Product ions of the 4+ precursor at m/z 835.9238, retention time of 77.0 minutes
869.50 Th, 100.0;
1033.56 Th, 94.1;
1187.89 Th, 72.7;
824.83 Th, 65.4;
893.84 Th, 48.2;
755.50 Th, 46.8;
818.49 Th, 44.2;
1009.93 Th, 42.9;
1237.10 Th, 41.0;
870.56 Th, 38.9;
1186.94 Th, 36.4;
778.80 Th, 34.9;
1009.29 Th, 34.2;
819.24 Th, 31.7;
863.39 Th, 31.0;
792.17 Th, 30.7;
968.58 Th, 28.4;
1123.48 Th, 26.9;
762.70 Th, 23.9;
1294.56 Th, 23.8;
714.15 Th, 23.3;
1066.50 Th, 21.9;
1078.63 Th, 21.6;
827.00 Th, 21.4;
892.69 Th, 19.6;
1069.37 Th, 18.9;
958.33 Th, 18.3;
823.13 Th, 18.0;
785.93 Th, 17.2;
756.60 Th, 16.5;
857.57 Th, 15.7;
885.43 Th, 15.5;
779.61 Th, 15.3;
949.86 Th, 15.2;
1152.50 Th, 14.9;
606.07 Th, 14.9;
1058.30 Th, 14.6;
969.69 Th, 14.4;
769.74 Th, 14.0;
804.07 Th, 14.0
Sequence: ALVMKPIDTQLDTELDNWAFAVNPDEVAPK
Posterior probability: 90%
Mods: none | Theoretical neutral mass: 3339.6697 Da | Backbone bonds with an ion: 9 of 29 | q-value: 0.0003 | From protein: Pyruvate:ferredoxin oxidoreductase (pfo, Q183B6) | Organism: Clostridioides difficile
Assignments: 755.50 y7, 869.50 y8, 968.58 y9, 893.84 y16²⁺, 958.33 y17²⁺, 1066.50 y19²⁺, 1294.56 y23²⁺, 606.07 b11²⁺, 714.15 b13²⁺, 778.80 b14²⁺, 892.69 b16²⁺, 949.86 b17²⁺, 1237.10 y22²⁺ or b22²⁺, 756.60 y7 13C, 870.56 y8 13C

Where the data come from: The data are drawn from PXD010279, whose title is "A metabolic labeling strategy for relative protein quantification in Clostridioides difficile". The sample analysed here came from Clostridioides difficile 630. The study establishes 15N metabolic labeling for relative protein quantification in Clostridioides difficile 630Δerm. Cytosolic proteomes of cells grown in complex medium (BHI) and two minimal media (CDMM, CDCM), harvested in late exponential and early stationary phase in biological triplicates, were spiked with a 15N-labelled heavy standard and compared with label-free quantification (NSAF, LFQ). Sample conditions: strain: 630Δerm; material: cells; extract: cytosolic protein fraction; medium: brain heart infusion (BHI) complex medium; time: late exponential phase; internal standard: 15N-labelled cells grown on 15N-CDCM. Digestion: trypsin. Fragmentation by CID; spectra measured on LTQ Orbitrap Velos. Low-resolution MS/MS; allow 0.5 m/z on fragment masses.